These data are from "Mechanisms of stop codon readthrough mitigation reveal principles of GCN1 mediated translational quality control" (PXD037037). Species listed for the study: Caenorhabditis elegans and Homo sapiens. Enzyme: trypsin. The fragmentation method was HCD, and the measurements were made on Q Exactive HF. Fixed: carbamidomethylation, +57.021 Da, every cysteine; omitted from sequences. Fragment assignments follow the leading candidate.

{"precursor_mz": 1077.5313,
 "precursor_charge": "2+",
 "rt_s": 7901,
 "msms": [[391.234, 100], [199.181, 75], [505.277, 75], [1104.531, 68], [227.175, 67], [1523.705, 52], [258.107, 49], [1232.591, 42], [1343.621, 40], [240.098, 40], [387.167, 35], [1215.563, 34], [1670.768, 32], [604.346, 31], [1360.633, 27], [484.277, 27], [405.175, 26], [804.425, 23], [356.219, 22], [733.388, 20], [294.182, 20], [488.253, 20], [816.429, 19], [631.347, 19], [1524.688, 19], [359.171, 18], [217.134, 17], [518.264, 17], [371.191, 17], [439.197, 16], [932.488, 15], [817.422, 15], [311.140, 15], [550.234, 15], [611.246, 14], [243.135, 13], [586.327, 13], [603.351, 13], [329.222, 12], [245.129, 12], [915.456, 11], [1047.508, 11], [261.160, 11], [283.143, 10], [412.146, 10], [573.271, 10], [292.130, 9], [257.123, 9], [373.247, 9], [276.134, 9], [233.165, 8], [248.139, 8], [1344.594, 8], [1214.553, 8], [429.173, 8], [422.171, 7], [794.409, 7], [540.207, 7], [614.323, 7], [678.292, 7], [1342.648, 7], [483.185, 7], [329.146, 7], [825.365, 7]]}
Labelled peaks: y2 = 294.18, y3 = 391.23, y4 = 505.28, y5 = 604.35, y6 = 733.39, y7 = 804.43, y8 = 932.49, y9 = 1047.51, y10 = 1104.53, y11 = 1232.59, y13 = 1523.71, y14 = 1670.77, b2 = 227.18, b3 = 356.22, b4 = 484.28, b5 = 631.35, b6 = 794.41, y4-17 = 488.25, y8-17 = 915.46, y11-17 = 1215.56, y12-18 = 1342.65, y12-17 = 1343.62, b5-17 = 614.32, a2 = 199.18, a5 = 603.35, int PF-28 = 217.13, int EQ-18 = 240.10, int IE = 243.14, int PF = 245.13, int QF-28 = 248.14, int QQ = 257.12, int EQ = 258.11, int QF = 276.13, int FY-28 = 283.14, int YQ = 292.13, int FY = 311.14, int QAE = 329.15, int NPF = 359.17, int IEQ = 371.19, int EQF-18 = 387.17, int EQF = 405.18, int QQGD = 429.17, int QFY = 439.20, int IEQF = 518.26
Leading candidate: LIEQFYQQGDQAEVNPFK
Conf.: 99%
Modified residues: none; Elemental formula: C98H144N24O31; Bonds covered: 15 of 17; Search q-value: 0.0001; Taxon: Caenorhabditis elegans; Measured neutral mass: 2153.048 Da; Residues whose order the peaks leave open: F17-K18